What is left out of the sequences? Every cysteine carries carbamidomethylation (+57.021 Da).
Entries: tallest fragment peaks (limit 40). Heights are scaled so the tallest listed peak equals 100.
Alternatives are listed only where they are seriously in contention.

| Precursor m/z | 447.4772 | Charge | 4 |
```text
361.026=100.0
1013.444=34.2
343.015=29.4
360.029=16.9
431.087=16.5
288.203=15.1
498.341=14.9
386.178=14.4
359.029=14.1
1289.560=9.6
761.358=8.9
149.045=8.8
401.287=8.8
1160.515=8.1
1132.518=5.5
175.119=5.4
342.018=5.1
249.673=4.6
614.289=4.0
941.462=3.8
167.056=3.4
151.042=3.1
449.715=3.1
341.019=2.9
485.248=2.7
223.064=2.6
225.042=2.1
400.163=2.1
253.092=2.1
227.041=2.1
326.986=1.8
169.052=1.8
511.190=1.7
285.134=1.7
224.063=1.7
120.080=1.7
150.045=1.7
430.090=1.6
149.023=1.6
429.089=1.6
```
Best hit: RNDVEFHDFEPIIR
Assignment confidence: very strong
Mods: none
Calculated mass: 1785.8798 Da
Precursor mass error: -0.1 ppm
Explained intensity: 39%
Cleavages seen: 11 of 13
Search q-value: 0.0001
Residues the ladder does not order: R1-D3
Peak identities: 120.080 immonium F | 175.119 y1 | 249.673 y4++ | 288.203 y2 | 386.178 b3 | 400.163 internal FHD | 401.287 y3 | 449.715 b7++ | 485.248 b4 | 498.341 y4 | 614.289 b5 | 761.358 b6 | 1013.444 b8 | 1132.518 a9 | 1160.515 b9 | 1289.560 b10

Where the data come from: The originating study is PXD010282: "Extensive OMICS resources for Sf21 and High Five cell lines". Species in the dataset: Spodoptera frugiperda and Trichoplusia ni. Sample conditions: strain: High Five; material: cells; extract: tryptic peptides, high pH reversed-phase prefractionated; method: MaxQuant Andromeda peak list, HCD FTMS. The digesting enzyme was trypsin. Where isotope peaks gave a fragment's charge, it was converted to its singly charged m/z.